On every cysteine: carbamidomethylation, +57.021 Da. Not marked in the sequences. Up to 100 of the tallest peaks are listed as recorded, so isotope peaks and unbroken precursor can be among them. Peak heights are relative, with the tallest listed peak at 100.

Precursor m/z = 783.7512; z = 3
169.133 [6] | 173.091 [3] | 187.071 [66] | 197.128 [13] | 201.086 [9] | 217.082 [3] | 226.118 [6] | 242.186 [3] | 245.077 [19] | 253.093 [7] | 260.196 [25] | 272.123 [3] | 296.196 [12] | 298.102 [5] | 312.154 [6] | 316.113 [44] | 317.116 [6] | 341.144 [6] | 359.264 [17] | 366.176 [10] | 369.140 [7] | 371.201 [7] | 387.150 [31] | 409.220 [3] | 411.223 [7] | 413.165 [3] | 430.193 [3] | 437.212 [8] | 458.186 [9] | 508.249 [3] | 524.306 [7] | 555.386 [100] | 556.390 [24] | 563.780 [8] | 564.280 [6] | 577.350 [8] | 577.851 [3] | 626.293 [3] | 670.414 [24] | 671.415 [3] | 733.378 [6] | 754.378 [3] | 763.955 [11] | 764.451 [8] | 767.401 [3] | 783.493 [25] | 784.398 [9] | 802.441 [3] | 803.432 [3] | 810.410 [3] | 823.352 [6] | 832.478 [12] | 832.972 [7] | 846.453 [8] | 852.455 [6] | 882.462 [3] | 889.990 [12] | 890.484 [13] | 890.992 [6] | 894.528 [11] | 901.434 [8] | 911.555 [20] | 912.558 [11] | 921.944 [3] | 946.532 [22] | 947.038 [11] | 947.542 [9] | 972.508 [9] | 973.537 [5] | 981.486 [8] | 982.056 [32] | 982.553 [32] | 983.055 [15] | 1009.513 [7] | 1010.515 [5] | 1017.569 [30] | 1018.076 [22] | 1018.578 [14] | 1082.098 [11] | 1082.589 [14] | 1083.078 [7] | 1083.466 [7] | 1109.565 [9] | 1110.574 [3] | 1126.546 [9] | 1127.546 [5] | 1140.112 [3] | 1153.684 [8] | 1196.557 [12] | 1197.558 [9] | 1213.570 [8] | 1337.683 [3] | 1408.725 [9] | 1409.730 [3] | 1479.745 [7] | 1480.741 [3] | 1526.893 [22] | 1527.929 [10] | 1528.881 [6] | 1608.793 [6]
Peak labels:
260.196  y2
359.264  y3
555.386  y5
670.414  y6
911.555  y8
1153.684  y9
577.350  y9^2+
1526.893  y12
763.955  y12^2+
832.478  y13^2+
889.990  y14^2+
946.532  y15^2+
982.056  y16^2+
1017.569  y17^2+
1082.098  y18^2+
187.071  b2
316.113  b3
387.150  b4
458.186  b5
823.352  b8
1083.466  b10
1196.557  b11
242.186  y2-H2O
894.528  y8-NH3
973.537  y16-NH3^2+
298.102  b3-H2O
369.140  b4-H2O
430.193  a5
169.133  internal PV-CO
173.091  internal EA-CO
197.128  internal PV
201.086  internal EA
217.082  internal DE-CO
245.077  internal DE
253.093  internal DH
272.123  internal EAA
296.196  internal PVV
312.154  internal DPV
366.176  internal LDH
371.201  internal K(+114.04)Q
411.223  internal DPVV
437.212  internal ALDH
317.116  b3 isotope
556.390  y5 isotope
577.851  y9^2+ isotope
671.415  y6 isotope
764.451  y12^2+ isotope
832.972  y13^2+ isotope
890.484  y14^2+ isotope
890.992  y14^2+ 2nd isotope
912.558  y8 isotope
947.038  y15^2+ isotope
947.542  y15^2+ 2nd isotope
982.553  y16^2+ isotope
983.055  y16^2+ 2nd isotope
1018.076  y17^2+ isotope
1018.578  y17^2+ 2nd isotope
1197.558  b11 isotope
Best hit: ADEAALDHPYLK(+114.04)QIDPVVLK
Certainty: 0.99
Theoretical neutral mass: 2348.2376 Da
Precursor error: -2.5 ppm
Intensity explained: 77%
Bond coverage: 14 of 19
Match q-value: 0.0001
Protein match: COMM domain-containing protein 3 (Commd3, Q63829)
Protein's organism: Mus musculus
Precursor neutral mass: 2348.232 Da
Order not fixed by the main ion series: A1-D2, P9-Y10, Q13-I14, P16-V17, L19-K20

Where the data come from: In terms of species, the sample is from Mus musculus. Experimental condition: material: macrophages; treatment: vehicle (PBS); extract: K-ε-GG ubiquitin remnant peptide enrichment. Protease used: trypsin. The fragmentation method was HCD, and the measurements were made on Q Exactive.